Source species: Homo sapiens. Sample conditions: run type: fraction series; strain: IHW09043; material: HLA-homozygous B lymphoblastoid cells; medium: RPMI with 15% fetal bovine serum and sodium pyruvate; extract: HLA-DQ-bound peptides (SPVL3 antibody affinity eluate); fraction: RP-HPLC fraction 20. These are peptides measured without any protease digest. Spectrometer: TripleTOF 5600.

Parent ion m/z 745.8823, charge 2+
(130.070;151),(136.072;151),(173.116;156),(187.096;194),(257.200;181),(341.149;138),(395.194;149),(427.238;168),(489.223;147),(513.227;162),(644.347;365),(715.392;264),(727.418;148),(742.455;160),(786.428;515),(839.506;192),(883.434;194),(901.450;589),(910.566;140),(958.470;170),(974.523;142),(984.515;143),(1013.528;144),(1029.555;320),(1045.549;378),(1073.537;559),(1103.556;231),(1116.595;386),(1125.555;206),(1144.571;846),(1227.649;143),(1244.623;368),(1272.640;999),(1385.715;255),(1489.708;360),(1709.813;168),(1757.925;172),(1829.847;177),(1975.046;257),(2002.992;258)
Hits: {"LRSWTAADTAAQIS": 0.99}
Intensity explained: 42%; Bonds covered: 8 of 13; Protein match: HLA class I histocompatibility antigen, alpha chain G (HLA-G, P17693); Protein's organism: Homo sapiens; Observed mass: 1489.750 Da
Fragment annotation: b5 = 644.347; b6 = 715.392; b7 = 786.428; b8-H2O = 883.434; b8 = 901.450; b10 = 1073.537; b11 = 1144.571; b12 = 1272.640; b13 = 1385.715